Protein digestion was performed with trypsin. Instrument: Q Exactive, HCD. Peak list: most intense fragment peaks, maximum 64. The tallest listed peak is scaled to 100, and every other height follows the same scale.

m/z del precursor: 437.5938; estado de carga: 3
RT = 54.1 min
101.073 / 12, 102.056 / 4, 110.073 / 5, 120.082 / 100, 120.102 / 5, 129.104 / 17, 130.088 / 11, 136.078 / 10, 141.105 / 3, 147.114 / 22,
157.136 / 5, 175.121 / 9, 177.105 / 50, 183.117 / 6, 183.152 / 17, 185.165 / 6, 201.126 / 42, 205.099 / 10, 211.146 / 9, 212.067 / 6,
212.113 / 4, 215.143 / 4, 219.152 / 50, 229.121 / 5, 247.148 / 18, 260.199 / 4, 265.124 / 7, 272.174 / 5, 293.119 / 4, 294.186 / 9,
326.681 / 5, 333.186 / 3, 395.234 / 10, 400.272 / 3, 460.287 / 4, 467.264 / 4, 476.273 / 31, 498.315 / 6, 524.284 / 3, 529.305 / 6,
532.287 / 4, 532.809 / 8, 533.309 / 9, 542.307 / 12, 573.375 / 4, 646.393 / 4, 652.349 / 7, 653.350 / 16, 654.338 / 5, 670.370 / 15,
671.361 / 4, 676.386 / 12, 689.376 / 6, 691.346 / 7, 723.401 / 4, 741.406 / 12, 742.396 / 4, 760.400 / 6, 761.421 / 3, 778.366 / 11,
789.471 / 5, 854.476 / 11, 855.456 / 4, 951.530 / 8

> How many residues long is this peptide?
The peptide is 11 residues long.

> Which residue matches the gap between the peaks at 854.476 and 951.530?
The spacing comes out at 97.054. That corresponds to proline (P), residue mass 97.053.

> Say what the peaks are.
147.11 = y1+ +K, 260.20 = y2+ +I, 498.32 = y4+ +HT, 741.41 = y6+ +QD, 854.48 = y7+ +L, 951.53 = y8+ +P, 476.27 = y8++, 532.81 = y9++ +L, 247.15 = b2+ +FV, 129.10 = y1-H2O+, 130.09 = y1-NH3+, 467.26 = y8-H2O++, 219.15 = a2+, 101.07 = Q immonium, 110.07 = H immonium, 120.08 = F immonium, 533.31 = y9++ isotope

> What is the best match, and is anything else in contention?
FVLPLQDHTIK
Match probability: 0.99

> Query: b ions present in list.
b2.

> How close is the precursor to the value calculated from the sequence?
Against the calculated m/z of 437.5871, the error is +15.3 ppm.